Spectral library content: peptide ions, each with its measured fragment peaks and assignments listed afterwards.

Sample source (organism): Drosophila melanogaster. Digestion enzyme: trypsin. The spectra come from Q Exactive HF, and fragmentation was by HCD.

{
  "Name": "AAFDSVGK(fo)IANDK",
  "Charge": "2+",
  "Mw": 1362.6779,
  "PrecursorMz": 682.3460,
  "data": [[101.0716, 2], [110.0718, 10], [115.0871, 4, "a2"], [120.0811, 18, "immonium F"], [129.1022, 3, "y1-H2O"], [130.0865, 2, "y1-NH3"], [136.0761, 4], [143.0819, 3, "b2"], [147.1131, 6, "y1"], [175.1196, 3], [181.1087, 2], [183.1133, 3], [187.1446, 2], [197.1289, 2], [199.1805, 5], [200.1393, 2], [201.1228, 3], [211.1084, 2], [212.1028, 3], [213.1235, 2], [214.1189, 2], [215.1393, 6], [219.9385, 3], [219.9643, 3], [226.1552, 2], [228.1345, 5], [229.1183, 2], [243.1340, 5], [244.1659, 9], [245.1321, 2], [262.1385, 1, "y2"], [263.1028, 4], [288.2032, 3], [299.1373, 1], [310.1140, 2], [323.2079, 7], [324.1676, 8], [325.1507, 5], [339.1668, 4], [341.2184, 100], [342.1766, 6], [362.2030, 2], [363.2062, 2], [372.1774, 2], [376.1826, 4, "y3"], [393.2148, 3], [399.1664, 2], [412.1747, 3], [421.2161, 2], [422.2051, 2], [430.2445, 1], [437.2500, 2], [438.2348, 11], [439.2302, 3], [440.1712, 2], [447.2208, 7, "y4"], [455.2617, 22], [554.3317, 2], [560.3019, 5, "y5"], [565.2981, 2], [647.3542, 3], [648.3411, 3], [664.3784, 21], [665.3635, 44], [716.3959, 2, "y6"], [761.4473, 2], [773.4180, 14, "y7"], [872.4824, 3, "y8"], [890.4777, 4], [923.4626, 9], [959.5208, 5, "y9"], [1053.5333, 1], [1074.5409, 4, "y10"], [1118.5825, 1], [1119.6068, 2]]
}
Match probability: 90%

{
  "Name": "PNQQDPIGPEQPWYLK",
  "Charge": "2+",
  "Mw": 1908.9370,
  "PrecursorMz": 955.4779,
  "data": [[136.0763, 11, "immonium Y"], [147.1131, 15, "y1"], [151.3147, 3], [154.2385, 5], [164.6592, 3], [183.1496, 10, "int PI-CO"], [195.0756, 4, "b2-NH3"], [211.1453, 4, "int PI"], [212.1031, 36, "b2"], [218.1503, 3], [226.0826, 3], [240.0985, 6], [242.1498, 13], [243.1085, 14, "int NQ"], [256.1453, 4, "int PW-CO"], [257.1244, 4, "int QQ"], [260.1971, 5, "y2"], [272.1696, 5], [274.0978, 3], [274.2453, 4], [282.8273, 4], [284.1391, 6, "int PW"], [322.1514, 3, "b3-H2O"], [323.1357, 4, "b3-NH3"], [327.2399, 3], [340.1606, 41, "b3"], [354.1409, 13], [355.1220, 6], [355.1660, 4], [357.1895, 6], [372.1516, 5, "int QQD"], [412.1811, 5, "int GPEQ"], [423.2593, 16, "y3"], [424.3127, 8], [434.1719, 4], [447.2032, 18, "int PWY"], [451.1941, 3, "b4-NH3"], [468.2205, 22, "b4"], [486.1946, 5, "int NQQD"], [520.2160, 4], [537.2517, 6], [549.1969, 5], [565.2363, 5, "b5-H2O"], [566.2219, 26, "b5-NH3"], [583.2477, 83, "b5"], [622.3231, 14, "int PIGPEQ"], [695.3109, 4], [706.3945, 63, "y5"], [711.3016, 5], [712.3022, 6], [766.3945, 4], [776.3613, 4, "b7-NH3"], [793.3849, 7, "b7"], [817.4255, 12, "y6-NH3"], [834.4528, 4, "y6"], [850.4166, 5], [858.3845, 6], [905.4542, 4], [1060.5469, 31, "y8"], [1068.5160, 6], [1093.4989, 4], [1117.5649, 68, "y9"], [1119.5900, 6], [1121.5068, 6], [1122.5256, 5], [1204.5591, 14, "b11"], [1220.6027, 7], [1230.6412, 6, "y10"], [1264.6523, 4], [1310.6799, 4, "y11-NH3"], [1327.7065, 100, "y11"], [1442.7263, 21, "y12"], [1553.7383, 5], [1556.7598, 6], [1570.7714, 5], [1697.2201, 20]]
}
Match probability: 99%

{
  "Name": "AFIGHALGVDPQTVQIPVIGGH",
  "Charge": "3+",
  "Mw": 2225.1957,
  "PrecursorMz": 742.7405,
  "data": [[156.0769, 22, "y1"], [159.0917, 6], [169.1331, 7, "int PV-CO"], [173.1285, 9, "int TV-CO"], [175.1190, 10], [185.1642, 4], [191.1176, 7, "a2"], [195.0881, 3, "y2-H2O"], [197.1292, 11, "int PV"], [201.1234, 15, "int TV"], [212.1029, 7, "int QT-H2O"], [213.1011, 10, "y2"], [214.1548, 3, "int QI-CO"], [219.1127, 3, "b2"], [226.1190, 21, "int PQ"], [228.1349, 12, "int VQ"], [229.1170, 5], [230.1134, 6, "int QT"], [231.1122, 2], [233.1628, 2], [242.1497, 3, "int QI"], [249.1227, 7], [266.1225, 2, "int GHA"], [270.1195, 32, "y3"], [276.1654, 3], [277.1174, 3], [290.1655, 6, "y6++"], [309.1562, 27, "int PQT-H2O"], [310.2118, 6, "int IPV"], [311.1698, 7, "int QTV-H2O"], [327.1660, 9, "int PQT"], [329.1801, 7, "int QTV"], [341.1428, 5, "int DPQ"], [373.1840, 6], [379.2096, 2, "int IGHA"], [383.2040, 31, "y4"], [418.0098, 3], [424.1826, 10], [424.2518, 5], [442.2659, 5, "int TVQI"], [482.2714, 5, "y5"], [498.2815, 5, "a5"], [526.2806, 12, "b5"], [531.2880, 3], [533.3176, 2], [536.2863, 2], [554.2951, 5, "int PQTVQ"], [561.3129, 3], [569.3188, 5, "a6"], [579.3251, 100, "y6"], [593.3094, 7], [597.3149, 22, "b6"], [623.3461, 5, "y12++"], [628.3386, 14], [643.2978, 3], [645.3351, 11, "b13-H2O++"], [650.3242, 9], [654.3381, 7, "b13++"], [658.3625, 3], [671.3210, 4], [682.4072, 2, "a7"], [692.4102, 17, "y7"], [710.4026, 17, "b7"], [714.3563, 11], [725.3605, 2], [744.3816, 5], [748.3983, 6], [763.4066, 7], [767.4230, 14, "b8"], [802.4581, 6], [803.4450, 21, "y8-NH3"], [804.4383, 8], [820.4652, 8, "y8"], [838.4871, 5], [847.4697, 7], [866.4901, 34, "b9"], [869.7868, 2], [916.9382, 2], [917.4432, 5], [919.5337, 7, "y9"], [942.5329, 8], [963.5021, 6, "b10-H2O"], [981.5165, 74, "b10"], [994.5331, 3], [998.9628, 5], [1008.5517, 6], [1016.5187, 3], [1020.5812, 9, "y10"], [1085.5161, 2], [1086.0618, 2], [1109.5610, 7], [1201.4253, 2], [1206.6130, 5, "b12"], [1207.6420, 4], [1208.6223, 3], [1256.6740, 9], [1257.6534, 5], [1289.6611, 6, "b13-H2O"], [1329.6293, 6], [1671.7435, 4]]
}
Match probability: 99%

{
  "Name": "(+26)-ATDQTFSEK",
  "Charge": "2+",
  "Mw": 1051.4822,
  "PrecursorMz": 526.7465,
  "data": [[73.0787, 4], [74.0603, 6, "immonium T"], [76.3926, 4], [84.0448, 20, "immonium E-H2O"], [84.0816, 26, "immonium K-NH3"], [86.0971, 31], [98.0606, 8, "b1"], [100.0764, 28], [101.0712, 15, "immonium Q"], [102.0554, 6, "immonium E"], [110.0604, 8], [110.0717, 25], [116.0704, 5], [120.0811, 9, "immonium F"], [126.2984, 4], [129.1024, 41, "y1-H2O"], [130.0863, 23, "y1-NH3"], [136.0760, 7], [143.0815, 3], [147.1130, 36, "y1"], [148.4181, 4], [150.9198, 4], [153.1026, 37], [155.1178, 7], [157.0971, 6], [164.7386, 4], [169.0963, 5], [171.1128, 100, "a2"], [175.1195, 4], [181.0972, 22, "b2-H2O"], [190.0516, 4], [197.1294, 4], [198.6286, 4], [199.1080, 34, "b2"], [215.1354, 4], [219.1165, 24], [219.3780, 37], [219.4052, 28], [224.1380, 4], [240.0969, 5], [240.1343, 6], [241.0827, 4], [244.0929, 7, "int DQ"], [244.1650, 19], [258.1442, 9, "y2-H2O"], [262.1392, 7], [274.1766, 4], [276.1554, 6, "y2"], [285.1559, 5], [288.2032, 7], [296.1229, 6, "b3-H2O"], [302.7793, 5], [327.1309, 9], [331.1604, 6], [345.7104, 4], [353.1419, 24], [354.1263, 33], [363.1885, 28, "y3"], [371.1546, 14], [422.2122, 6], [442.1960, 4, "b4"], [457.2158, 6], [506.2078, 4], [510.2537, 16, "y4"], [517.7505, 14, "p-H2O++"], [518.2445, 6, "p-NH3++"], [606.3516, 4], [611.3044, 22, "y5"], [682.4083, 4], [722.3339, 25, "y6-NH3"], [739.3663, 9, "y6"], [804.3807, 5], [805.3769, 6], [806.3654, 4], [854.3873, 42, "y7"], [954.4311, 4]]
}
Match probability: 85%